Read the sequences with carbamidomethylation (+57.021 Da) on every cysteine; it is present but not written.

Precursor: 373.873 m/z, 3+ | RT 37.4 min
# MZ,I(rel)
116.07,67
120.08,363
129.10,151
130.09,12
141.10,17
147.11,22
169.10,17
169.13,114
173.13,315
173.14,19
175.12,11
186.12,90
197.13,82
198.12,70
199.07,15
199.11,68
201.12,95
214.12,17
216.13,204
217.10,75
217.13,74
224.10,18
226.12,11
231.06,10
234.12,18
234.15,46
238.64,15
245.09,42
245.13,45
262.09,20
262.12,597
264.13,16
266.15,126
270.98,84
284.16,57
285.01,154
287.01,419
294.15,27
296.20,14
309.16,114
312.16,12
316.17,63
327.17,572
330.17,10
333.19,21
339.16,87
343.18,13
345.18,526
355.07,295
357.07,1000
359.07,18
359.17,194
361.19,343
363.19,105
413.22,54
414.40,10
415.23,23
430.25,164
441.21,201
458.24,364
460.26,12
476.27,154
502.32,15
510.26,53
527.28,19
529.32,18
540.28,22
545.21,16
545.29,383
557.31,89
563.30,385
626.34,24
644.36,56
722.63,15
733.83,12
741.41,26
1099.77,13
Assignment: FNVPVSLESK
Probability correct: 99%
Calculated mass: 1118.5972 Da; Matched intensity: 58%; Bond coverage: 8 of 9; Protein match: SAP domain-containing ribonucleoprotein (SARNP, P82979); Protein positions: 110-119; Species: Homo sapiens
Peak assignments: 120.08 is immonium F, 129.10 is y1-H2O, 130.09 is y1-NH3, 147.11 is y1, 169.13 is internal VP-CO, 173.13 is internal SL-CO, 186.12 is internal NV-CO, 197.13 is internal VP, 201.12 is internal SL, 214.12 is internal NV, 216.13 is y2-H2O, 234.12 is a2, 234.15 is y2, 238.64 is y4++, 245.09 is b2-NH3, 262.12 is b2, 266.15 is internal PVS-H2O, 284.16 is internal PVS, 296.20 is internal VPV, 312.16 is internal SLE-H2O, 330.17 is internal SLE, 333.19 is a3, 343.18 is b3-H2O, 345.18 is y3-H2O, 361.19 is b3, 363.19 is y3, 430.25 is a4, 441.21 is b4-NH3, 458.24 is b4, 476.27 is y4, 529.32 is a5, 540.28 is b5-NH3, 545.29 is y5-H2O, 557.31 is b5, 563.30 is y5, 644.36 is y6-H2O, 741.41 is y7-H2O

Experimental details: In terms of species, the sample is from Homo sapiens. Protease for the digest: trypsin. Precursors were fragmented using HCD.